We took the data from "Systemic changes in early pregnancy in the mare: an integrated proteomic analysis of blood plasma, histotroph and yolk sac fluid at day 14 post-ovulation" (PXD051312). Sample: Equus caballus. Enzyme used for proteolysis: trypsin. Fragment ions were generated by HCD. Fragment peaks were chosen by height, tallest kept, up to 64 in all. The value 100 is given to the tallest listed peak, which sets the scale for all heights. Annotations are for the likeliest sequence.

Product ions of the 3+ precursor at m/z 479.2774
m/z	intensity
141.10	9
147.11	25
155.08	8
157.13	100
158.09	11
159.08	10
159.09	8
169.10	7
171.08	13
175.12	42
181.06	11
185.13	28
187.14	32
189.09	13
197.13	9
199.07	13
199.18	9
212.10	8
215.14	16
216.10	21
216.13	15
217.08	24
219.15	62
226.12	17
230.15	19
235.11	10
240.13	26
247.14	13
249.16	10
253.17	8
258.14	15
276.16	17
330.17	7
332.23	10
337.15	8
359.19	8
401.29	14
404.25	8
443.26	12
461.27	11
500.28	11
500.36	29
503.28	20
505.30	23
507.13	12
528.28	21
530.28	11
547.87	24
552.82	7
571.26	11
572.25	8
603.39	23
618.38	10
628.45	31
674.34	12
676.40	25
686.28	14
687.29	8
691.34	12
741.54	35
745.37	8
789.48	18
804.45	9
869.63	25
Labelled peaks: 147.11 y1 | 157.13 a2 | 185.13 b2 | 330.17 int(SEL) | 332.23 y3 | 443.26 y4-H2O | 461.27 y4 | 500.28 b5-H2O | 503.28 y9++ | 552.82 y10++ | 676.40 y6 | 789.48 y7
Peptide: ALFVSELSKEGKK - secure, 99%
Mods: none; Formula: C65H110N16O20; Theoretical neutral mass: 1434.8082 Da; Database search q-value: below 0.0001; Observed mass: 1434.810 Da